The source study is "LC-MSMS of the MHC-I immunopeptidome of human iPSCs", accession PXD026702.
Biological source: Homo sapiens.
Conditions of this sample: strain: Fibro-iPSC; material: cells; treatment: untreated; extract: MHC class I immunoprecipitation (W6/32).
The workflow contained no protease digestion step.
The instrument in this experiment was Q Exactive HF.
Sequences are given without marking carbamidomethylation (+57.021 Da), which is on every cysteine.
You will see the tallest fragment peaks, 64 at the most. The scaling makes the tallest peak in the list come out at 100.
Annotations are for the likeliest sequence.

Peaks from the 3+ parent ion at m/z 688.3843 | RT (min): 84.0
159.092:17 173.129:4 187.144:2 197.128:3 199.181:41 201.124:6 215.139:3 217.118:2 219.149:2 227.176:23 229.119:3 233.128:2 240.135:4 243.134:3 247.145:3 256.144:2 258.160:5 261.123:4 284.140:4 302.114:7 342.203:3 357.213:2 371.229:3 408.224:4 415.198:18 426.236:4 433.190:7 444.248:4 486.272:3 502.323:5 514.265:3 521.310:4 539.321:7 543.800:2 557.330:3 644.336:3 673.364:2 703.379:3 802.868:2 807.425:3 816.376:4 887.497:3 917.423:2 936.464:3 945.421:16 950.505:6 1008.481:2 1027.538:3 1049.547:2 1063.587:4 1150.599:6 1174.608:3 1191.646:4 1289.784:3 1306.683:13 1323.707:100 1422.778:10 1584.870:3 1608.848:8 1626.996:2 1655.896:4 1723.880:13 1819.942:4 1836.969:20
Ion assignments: imm(W) (159.092); int(VP) (197.128); a2 (199.181); int(LD-CO) (201.124); b2 (227.176); int(LD) (229.119); int(PY-CO) (233.128); int(PY) (261.123); int(DW) (302.114); int(ILD) (342.203); int(LDW) (415.198); y4-H2O (486.272); int(LDWV) (514.265); int(PYINGK) (673.364); y12-NH3++ (703.379); y8 (950.505); y9 (1063.587); y11-NH3 (1306.683); y11 (1323.707); y12 (1422.778); y13 (1608.848); y14 (1723.880); y15-NH3 (1819.942); y15 (1836.969)
Proposed sequence: LILDWVPYINGKFKKDN
Match probability: 90%
Modified residues: none
Chemical formula: C99H151N23O25
Calculated mass: 2062.1251 Da
Precursor mass error: +2.9 ppm
Bond coverage: 7 of 16
From protein: Cytochrome b-c1 complex subunit 10 (UQCR11, O14957)
Position in protein: 40-56
Organism: Homo sapiens
Order not shown by the fragments: P7-Y8, N10-N17